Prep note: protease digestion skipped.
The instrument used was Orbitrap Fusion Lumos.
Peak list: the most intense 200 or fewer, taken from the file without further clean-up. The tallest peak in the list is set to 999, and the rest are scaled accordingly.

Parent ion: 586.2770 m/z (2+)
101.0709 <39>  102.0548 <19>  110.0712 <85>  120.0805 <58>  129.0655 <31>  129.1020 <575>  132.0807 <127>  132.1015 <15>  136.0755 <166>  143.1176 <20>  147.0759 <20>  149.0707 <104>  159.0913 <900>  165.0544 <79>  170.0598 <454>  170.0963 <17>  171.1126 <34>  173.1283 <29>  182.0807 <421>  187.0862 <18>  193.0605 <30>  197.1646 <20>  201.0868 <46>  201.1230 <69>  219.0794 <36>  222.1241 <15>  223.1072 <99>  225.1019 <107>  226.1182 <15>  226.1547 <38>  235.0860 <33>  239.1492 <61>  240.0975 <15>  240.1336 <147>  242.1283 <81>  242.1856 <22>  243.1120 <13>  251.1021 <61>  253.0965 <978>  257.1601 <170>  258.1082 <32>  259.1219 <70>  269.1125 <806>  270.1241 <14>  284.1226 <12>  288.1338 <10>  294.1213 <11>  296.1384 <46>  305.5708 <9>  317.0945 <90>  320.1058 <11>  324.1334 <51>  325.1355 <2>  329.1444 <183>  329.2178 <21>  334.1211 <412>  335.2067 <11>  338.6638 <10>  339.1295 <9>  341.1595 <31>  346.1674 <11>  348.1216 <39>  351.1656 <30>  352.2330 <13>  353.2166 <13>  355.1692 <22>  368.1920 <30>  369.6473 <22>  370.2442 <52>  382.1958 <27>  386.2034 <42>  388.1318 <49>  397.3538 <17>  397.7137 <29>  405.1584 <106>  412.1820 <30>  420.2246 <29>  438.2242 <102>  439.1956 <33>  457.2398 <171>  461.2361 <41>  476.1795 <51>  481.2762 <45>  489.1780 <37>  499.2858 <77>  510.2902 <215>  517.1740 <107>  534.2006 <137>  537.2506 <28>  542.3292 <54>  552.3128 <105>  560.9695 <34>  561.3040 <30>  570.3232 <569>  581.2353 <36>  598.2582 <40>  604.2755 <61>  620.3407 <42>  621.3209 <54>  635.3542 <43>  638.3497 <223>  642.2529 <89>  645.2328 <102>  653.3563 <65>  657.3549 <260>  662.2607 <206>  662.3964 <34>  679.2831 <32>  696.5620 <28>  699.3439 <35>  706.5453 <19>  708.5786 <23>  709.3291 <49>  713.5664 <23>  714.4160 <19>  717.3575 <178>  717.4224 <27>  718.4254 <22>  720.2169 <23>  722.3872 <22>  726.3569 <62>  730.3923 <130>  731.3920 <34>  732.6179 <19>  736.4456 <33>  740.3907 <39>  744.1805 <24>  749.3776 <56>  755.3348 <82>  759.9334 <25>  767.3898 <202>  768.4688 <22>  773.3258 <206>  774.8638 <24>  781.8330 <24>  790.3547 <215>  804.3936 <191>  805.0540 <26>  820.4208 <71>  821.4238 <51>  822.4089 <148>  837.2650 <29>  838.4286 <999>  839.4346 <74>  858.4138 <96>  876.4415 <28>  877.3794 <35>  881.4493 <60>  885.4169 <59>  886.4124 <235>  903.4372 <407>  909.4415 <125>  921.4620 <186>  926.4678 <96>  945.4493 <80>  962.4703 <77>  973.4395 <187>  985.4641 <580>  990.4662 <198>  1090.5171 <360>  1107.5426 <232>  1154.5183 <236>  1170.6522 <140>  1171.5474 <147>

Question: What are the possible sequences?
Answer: WM(ox)AEQKISY, very strong, 99%

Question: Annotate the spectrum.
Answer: 838.4286 (y7), 159.0913 (imm(W)), 269.1125 (y2), 985.4641 (y8), 182.0807 (y1), 334.1211 (b2), 903.4372 (b7), 886.4124 (b7-NH3), 638.3497 (y5), 510.2902 (y4), 790.3547 (b6), 773.3258 (b6-NH3), 662.2607 (b5), 767.3898 (y6), 990.4662 (b8), 973.4395 (b8-NH3), 921.4620 (y8-CH4SO), 329.1444 (int. AEQ), 457.2398 (int. AEQK), 257.1601 (int. QK), 136.0755 (imm(Y)), 1171.5474 (parent), 534.2006 (b4), 405.1584 (b3), 645.2328 (b5-NH3), 926.4678 (b8-CH4SO), 499.2858 (int. EQKI), 962.4703 (a8), 839.4346 (b7-CH4SO), 820.4208 (y7-H2O), 201.1230 (int. IS), 726.3569 (b6-CH4SO), 251.1021 (y2-H2O), 749.3776 (y6-H2O), 621.3209 (y5-NH3), 370.2442 (int. QKI), 821.4238 (y7-H2O iso1), 476.1795 (int. M(ox)AEQ), 201.0868 (int. AE), 386.2034 (int. EQK), 620.3407 (y5-H2O), 598.2582 (b5-CH4SO), 101.0709 (imm(Q)), 348.1216 (int. M(ox)AE), 219.0794 (int. M(ox)A), 258.1082 (int. EQ), 341.1595 (b3-CH4SO), 368.1920 (int. EQK-H2O), 173.1283 (int. IS-CO), 382.1958 (y3), 242.1856 (int. KI), 329.2178 (int. KIS), 102.0548 (imm(E)), 240.0975 (int. EQ-H2O), 270.1241 (b2-CH4SO)

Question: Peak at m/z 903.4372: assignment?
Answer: m/z: 903.4372 | Ion: b7 | Description: the first 7 residues (WMAEQKI), charge 1+

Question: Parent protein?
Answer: Corepressor interacting with RBPJ 1 (CIR1, Q86X95, Homo sapiens), residues 26 to 34.

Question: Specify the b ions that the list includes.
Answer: b2, b3, b4, b5, b6, b7 and b8.